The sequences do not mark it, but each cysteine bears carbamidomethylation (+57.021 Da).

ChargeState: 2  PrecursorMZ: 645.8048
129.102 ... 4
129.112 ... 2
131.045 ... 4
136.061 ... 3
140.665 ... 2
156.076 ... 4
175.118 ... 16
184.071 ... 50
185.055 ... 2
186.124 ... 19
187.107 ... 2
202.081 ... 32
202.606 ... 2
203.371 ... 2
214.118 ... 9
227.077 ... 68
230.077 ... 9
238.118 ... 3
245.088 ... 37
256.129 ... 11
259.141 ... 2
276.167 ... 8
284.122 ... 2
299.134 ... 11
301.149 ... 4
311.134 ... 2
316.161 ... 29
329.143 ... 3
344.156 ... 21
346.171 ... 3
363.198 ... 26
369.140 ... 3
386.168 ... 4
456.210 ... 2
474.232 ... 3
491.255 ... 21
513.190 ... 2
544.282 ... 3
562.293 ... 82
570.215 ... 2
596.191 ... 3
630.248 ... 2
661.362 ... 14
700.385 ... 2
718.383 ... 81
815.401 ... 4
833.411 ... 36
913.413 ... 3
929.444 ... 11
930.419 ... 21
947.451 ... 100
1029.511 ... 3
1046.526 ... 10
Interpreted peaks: y(1) 175.118; y(2) 276.167; y(3) 363.198; y(4) 491.255; y(5) 562.293; y(6) 661.362; y(7) 718.383; y(8) 833.411; y(9) 947.451; y(9)++ 474.232; y(10) 1046.526; b(1) 131.045; b(2) 245.088; b(3) 344.156; b(6) 630.248; y(2)-NH3 259.141; y(3)-NH3 346.171; y(5)-H2O 544.282; y(8)-H2O 815.401; y(9)-H2O 929.444; y(9)-NH3 930.419; b(2)-H2O 227.077; a(3) 316.161; internal-NV-CO 186.124; internal-ND-CO 202.081; internal-NV 214.118; internal-ND 230.077; internal-VND 329.143; internal-VNDG 386.168; imm. R 129.112
Sequence: (+43.01)-SNVNDGVAQSTR
Confidence: highly likely
Share of listed intensity explained: 84%
Taxon: Mus musculus
Measured neutral mass: 1289.595 Da

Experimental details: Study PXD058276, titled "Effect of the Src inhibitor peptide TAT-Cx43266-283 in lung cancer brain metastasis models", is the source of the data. The sample comes from Mus musculus. Recorded for this sample: extract: phosphopeptides (titanium dioxide enrichment). The proteins were cleaved with trypsin. Note that the instrument was Q Exactive.